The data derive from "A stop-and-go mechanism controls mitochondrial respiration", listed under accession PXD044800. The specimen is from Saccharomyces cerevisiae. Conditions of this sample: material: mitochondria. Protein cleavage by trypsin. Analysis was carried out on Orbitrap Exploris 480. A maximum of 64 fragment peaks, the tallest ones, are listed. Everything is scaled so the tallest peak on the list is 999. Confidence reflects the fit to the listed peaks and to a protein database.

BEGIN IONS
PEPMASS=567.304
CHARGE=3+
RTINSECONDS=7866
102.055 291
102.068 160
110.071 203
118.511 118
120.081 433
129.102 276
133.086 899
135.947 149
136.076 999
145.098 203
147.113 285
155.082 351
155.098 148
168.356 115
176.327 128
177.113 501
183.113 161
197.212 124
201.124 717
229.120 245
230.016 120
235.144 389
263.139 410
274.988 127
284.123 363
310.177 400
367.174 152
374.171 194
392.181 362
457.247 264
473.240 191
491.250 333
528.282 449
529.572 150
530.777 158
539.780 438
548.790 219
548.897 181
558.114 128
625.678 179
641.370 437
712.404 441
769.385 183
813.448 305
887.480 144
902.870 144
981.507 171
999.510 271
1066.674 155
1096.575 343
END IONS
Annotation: y1 +K at 147.113 | y2 +Y at 310.177 | y3 +F at 457.247 | y4 +A at 528.282 | y5 +L at 641.370 | y6 +A at 712.404 | y7 +T at 813.448 | y9 +GE at 999.510 | y10 +P at 1096.575 | y10²⁺ at 548.790 | b2 +EV at 229.120 | b3 +Y at 392.181 | b4 +V at 491.250 | y1-H2O at 129.102 | y9-H2O at 981.507 | y10-H2O²⁺ at 539.780 | b3-H2O at 374.171 | b4-H2O at 473.240 | a1 at 102.055 | a2 at 201.124 | int. PG at 155.082 | int. VY-CO at 235.144 | int. VY at 263.139 | int. PGE at 284.123 | imm(F) at 120.081 | imm(Y) at 136.076
Leading candidate: EVYVLPGETALAFYK
Confidence: very strong, 99%
Modified residues: none; Chemical formula: C82H122N16O23; Theoretical neutral mass: 1698.8869 Da; Intensity explained: 67%; Bonds covered: 12 of 14